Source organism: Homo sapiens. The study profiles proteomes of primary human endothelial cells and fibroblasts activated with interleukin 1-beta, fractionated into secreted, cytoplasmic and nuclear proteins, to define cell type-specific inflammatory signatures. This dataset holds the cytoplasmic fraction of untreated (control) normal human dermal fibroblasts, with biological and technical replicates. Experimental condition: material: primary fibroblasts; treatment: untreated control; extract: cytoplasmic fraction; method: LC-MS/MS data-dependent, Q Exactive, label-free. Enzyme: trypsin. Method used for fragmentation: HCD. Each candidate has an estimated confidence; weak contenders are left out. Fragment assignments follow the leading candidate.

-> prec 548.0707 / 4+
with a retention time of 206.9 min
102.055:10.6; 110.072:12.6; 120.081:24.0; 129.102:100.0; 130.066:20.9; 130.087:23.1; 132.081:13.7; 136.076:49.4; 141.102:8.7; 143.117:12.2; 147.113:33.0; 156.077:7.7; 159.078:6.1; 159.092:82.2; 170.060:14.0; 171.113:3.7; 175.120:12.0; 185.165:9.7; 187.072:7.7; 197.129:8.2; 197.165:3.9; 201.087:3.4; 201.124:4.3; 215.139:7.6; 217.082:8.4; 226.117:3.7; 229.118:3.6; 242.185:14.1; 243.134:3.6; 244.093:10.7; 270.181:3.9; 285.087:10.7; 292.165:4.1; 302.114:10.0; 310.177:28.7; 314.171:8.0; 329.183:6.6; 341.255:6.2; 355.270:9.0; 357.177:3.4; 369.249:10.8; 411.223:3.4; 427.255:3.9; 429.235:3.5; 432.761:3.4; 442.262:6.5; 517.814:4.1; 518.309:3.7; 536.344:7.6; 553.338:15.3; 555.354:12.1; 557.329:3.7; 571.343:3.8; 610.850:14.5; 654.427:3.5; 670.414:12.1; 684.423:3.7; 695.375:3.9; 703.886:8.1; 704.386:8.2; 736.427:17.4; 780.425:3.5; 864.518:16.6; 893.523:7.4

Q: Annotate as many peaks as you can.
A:
147.113,y1 +K
310.177,y2 +Y
536.344,y4 +LL
736.427,y6 +AE
864.518,y7 +K
432.761,y7^2
517.814,y9^2 +GI
553.338,y10^2 +A
610.850,y11^2 +D
703.886,y12^2 +W
242.185,b2 +LK
355.270,b3 +L
670.414,b6 +VSE
129.102,y1-H2O
130.087,y1-NH3
292.165,y2-H2O
695.375,y12-NH3^2
143.117,int GI-CO
171.113,int GI
187.072,int DA
201.087,int AE
215.139,int EL-CO
217.082,int SE
243.134,int EL
244.093,int DAG
302.114,int WD
314.171,int AEL
329.183,int KAE
341.255,int KLV
357.177,int DAGI
427.255,int AELL
429.235,int LVSE
442.262,int IKAE
102.055,imm(E)
136.076,imm(Y)
159.092,imm(W)
704.386,y12^2 iso1

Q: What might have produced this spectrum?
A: LKLVSELWDAGIKAELLYK (99%)

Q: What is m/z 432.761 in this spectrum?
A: m/z 432.761 represents y7^2, namely the last 7 residues (KAELLYK), charge 2+.